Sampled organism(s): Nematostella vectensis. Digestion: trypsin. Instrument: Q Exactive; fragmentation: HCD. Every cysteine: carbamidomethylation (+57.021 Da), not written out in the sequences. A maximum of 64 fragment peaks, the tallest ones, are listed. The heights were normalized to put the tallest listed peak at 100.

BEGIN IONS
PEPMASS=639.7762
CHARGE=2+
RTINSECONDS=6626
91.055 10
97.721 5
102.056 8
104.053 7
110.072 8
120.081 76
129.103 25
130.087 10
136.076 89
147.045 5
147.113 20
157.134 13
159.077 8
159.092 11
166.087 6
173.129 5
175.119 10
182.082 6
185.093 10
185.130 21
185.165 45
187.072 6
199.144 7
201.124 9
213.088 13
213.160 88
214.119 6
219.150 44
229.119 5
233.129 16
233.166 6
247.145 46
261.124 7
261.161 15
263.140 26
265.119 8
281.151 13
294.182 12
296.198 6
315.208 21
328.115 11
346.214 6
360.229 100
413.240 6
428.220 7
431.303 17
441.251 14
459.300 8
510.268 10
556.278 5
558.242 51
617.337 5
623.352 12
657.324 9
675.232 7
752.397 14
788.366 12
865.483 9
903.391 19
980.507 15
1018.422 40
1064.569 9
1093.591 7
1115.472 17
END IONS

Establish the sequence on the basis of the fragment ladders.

For precursor m/z 639.7762 and charge 2+: neutral mass 1277.538 Da.

Reading the y ions from the C-terminus, with water plus a proton (19.018) as the start:
y1 147.113: +128.095 = K
y2 294.182: +147.069 = F
y3 441.251: +147.069 = F
y4 556.278: +115.027 = D
y5 657.324: +101.046 = T
y6 788.366: +131.042 = M
y7 903.391: +115.025 = D
y8 1018.422: +115.031 = D
y9 1115.472: +97.050 = P
Delta mass, final y ion to intact peptide (MH+): 163.07 = Y

The matched peptide is YPDDMTDFFK, calculated mass 1277.527 Da.

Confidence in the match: 99%
Interpreted peaks: 104.053 imm M, 120.081 imm F, 129.103 y1-H2O, 130.087 y1-NH3, 136.076 imm Y, 147.113 y1, 233.129 a2, 261.124 b2, 294.182 y2, 328.115 internal-PDD, 441.251 y3, 556.278 y4, 558.242 y9^2, 657.324 y5, 675.232 internal-PDDMTD, 788.366 y6, 903.391 y7, 1018.422 y8, 1115.472 y9